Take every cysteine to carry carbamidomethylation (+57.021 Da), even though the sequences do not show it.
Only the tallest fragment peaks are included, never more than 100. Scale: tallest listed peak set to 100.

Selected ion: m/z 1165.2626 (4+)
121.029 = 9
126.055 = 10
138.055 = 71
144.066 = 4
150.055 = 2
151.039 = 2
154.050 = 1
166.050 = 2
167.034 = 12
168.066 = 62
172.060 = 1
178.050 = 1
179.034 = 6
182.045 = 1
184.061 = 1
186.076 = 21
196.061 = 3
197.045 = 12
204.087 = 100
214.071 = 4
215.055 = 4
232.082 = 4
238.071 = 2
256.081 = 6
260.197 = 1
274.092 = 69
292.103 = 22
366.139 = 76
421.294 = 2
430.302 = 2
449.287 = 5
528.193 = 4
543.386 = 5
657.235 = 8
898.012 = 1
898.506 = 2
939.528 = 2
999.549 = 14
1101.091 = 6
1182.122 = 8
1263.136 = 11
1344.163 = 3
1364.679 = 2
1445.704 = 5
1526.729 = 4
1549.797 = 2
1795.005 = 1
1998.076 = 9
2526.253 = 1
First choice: VVLHPN[Glycan:HexNAc5Hex6NeuAc3]YSQVDIGLIK selected as M+2
Posterior probability: 0.90
Other candidates: none close
PTMs: an N-glycan of composition HexNAc5Hex6NeuAc3 on N6
Chemical formula: C192H311N29O102
Intensity explained: 84%
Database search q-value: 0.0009
From protein: Haptoglobin (HP, P00738)
Protein positions: 236-251
Precursor neutral mass: 4657.021 Da (M+2 peak)
Residues whose order the peaks leave open: V1-H4, P5-D11, G13-L14, I15-K16
Peak assignments: 138.055 (ox HexNAc fragment), 144.066 (ox HexNAc fragment), 168.066 (ox HexNAc-2H2O), 186.076 (ox HexNAc-H2O), 204.087 (ox HexNAc), 260.197 (y2), 274.092 (ox NeuAc-H2O), 292.103 (ox NeuAc), 366.139 (ox HexHexNAc), 421.294 (a4), 430.302 (y4), 449.287 (b4), 528.193 (ox Hex2HexNAc), 543.386 (y5), 657.235 (ox HexHexNAcNeuAc), 898.012 (Y0^2), 898.506 (Y0^2 isotope), 999.549 (Y1^2), 1101.091 (Y2^2), 1182.122 (Y3^2), 1263.136 (Y4^2), 1344.163 (Y5^2), 1795.005 (Y0), 1998.076 (Y1)

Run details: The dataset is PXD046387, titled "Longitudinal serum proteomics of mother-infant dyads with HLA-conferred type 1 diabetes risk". The sample under study is from Homo sapiens. The sample: material: serum; clinical group: HLA-conferred type 1 diabetes risk; time: time of delivery. The peptides come from proteins digested with trypsin. Instrument = Q Exactive HF; fragmentation = HCD.